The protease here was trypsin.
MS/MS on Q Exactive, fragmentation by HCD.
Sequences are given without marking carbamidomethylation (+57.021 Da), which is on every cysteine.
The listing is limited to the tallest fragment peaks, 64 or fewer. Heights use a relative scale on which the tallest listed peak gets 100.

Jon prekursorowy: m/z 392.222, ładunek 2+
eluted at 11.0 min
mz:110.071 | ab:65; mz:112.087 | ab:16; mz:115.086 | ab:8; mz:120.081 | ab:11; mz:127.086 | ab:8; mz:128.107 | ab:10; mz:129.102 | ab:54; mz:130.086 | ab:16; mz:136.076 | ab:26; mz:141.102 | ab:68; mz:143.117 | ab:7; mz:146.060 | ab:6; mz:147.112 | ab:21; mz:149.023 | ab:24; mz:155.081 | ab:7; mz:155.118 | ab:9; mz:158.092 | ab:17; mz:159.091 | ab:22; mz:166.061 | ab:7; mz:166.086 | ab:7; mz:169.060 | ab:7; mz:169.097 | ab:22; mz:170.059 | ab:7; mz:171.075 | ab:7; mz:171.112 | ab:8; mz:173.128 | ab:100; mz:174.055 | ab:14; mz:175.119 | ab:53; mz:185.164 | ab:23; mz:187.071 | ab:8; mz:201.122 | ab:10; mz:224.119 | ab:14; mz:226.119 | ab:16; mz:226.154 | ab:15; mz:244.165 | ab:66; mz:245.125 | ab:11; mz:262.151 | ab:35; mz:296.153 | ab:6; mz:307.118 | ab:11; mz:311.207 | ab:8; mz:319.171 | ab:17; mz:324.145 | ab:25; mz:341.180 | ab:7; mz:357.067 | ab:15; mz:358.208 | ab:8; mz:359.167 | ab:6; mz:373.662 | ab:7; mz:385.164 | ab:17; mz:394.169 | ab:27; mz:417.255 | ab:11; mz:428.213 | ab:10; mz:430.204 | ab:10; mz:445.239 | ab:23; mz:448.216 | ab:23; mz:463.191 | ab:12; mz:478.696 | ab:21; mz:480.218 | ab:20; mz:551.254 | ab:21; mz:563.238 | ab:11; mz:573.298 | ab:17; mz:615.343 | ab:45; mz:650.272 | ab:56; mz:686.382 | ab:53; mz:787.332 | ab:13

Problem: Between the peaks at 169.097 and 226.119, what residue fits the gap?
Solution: Delta = 57.022; match: glycine (G) (residue mass 57.021).

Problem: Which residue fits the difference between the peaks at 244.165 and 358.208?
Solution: They sit 114.043 apart, and that matches asparagine (N) (residue mass 114.043).

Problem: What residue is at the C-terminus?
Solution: It is lysine (K).

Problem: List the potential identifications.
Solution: PAGISNPK
ID confidence: secure

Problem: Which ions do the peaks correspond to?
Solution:
147.11,y1+ +K
244.17,y2+ +P
358.21,y3+ +N
445.24,y4+ +S
615.34,y6+ +GI
686.38,y7+ +A
169.10,b2+ +PA
226.12,b3+ +G
129.10,y1-H2O+
130.09,y1-NH3+
226.15,y2-H2O+
341.18,y3-NH3+
428.21,y4-NH3+
141.10,a2+

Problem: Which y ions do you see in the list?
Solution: y1, y2, y3, y4, y6 and y7.

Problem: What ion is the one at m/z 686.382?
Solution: That's y7+ at m/z 686.382, in other words the last 7 residues (AGISNPK), charge 1+.

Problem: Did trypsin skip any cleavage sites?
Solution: No site was missed.

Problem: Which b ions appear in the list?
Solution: b2 and b3.